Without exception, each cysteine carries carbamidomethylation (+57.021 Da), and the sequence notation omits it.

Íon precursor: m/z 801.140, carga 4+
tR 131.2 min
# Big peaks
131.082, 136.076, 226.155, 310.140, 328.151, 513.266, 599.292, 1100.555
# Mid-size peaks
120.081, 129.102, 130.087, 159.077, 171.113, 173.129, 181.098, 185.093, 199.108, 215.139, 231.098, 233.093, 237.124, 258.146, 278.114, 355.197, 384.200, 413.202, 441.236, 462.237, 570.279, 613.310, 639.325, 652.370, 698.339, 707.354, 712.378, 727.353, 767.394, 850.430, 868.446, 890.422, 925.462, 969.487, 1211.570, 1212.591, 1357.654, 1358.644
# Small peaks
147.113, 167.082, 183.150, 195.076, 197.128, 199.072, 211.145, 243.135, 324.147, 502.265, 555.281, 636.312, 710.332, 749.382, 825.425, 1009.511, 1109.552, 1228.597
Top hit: SAPKEPSLDTTYNPTEIEQPLYQHWEK
Confidence: fairly confident
Other candidates: none
Mods: none; Matched intensity: 79%; Organism: Proteus mirabilis; Measured neutral mass: 3200.531 Da; Residues the ladder does not order: S1-A2, P3-E5, P6-D9, T10-I17, P20-L21, W25-E26
Assigned peaks: y1-H2O at 129.102 | y1-NH3 at 130.087 | a2 at 131.082 | imm Y at 136.076 | y1 at 147.113 | b2 at 159.077 | int(PS-H2O) at 167.082 | int(PT-CO) at 171.113 | int(PT-H2O) at 181.098 | int(PL-CO) at 183.150 | int(PS) at 185.093 | int(PT) at 199.108 | int(PL) at 211.145 | int(EI-CO) at 215.139 | int(PK) at 226.155 | int(TE) at 231.098 | int(EI) at 243.135 | y2-H2O at 258.146 | int(YN) at 278.114 | int(PTE-H2O) at 310.140 | int(HW) at 324.147 | int(PTE) at 328.151 | int(PKE) at 355.197 | int(PSLD) at 413.202 | int(PTEI) at 441.236 | y3 at 462.237 | int(QPLY) at 502.265 | b5 at 513.266 | b11-H2O^2+ at 555.281 | int(PTEIE) at 570.279 | y4 at 599.292 | int(PLYQH) at 639.325 | int(PKEPSL) at 652.370 | int(PTEIEQ) at 698.339 | y5-NH3 at 710.332 | y5 at 727.353 | y6 at 890.422 | b9 at 925.462 | y8 at 1100.555 | b11-H2O at 1109.552 | y9-NH3 at 1211.570 | y9 at 1228.597 | y10 at 1357.654

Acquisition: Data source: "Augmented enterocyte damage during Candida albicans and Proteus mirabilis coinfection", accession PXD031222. Species listed for the study: Candida albicans and Proteus mirabilis HI4320. The sample was digested using trypsin. The mass spectrometer was Q Exactive HF.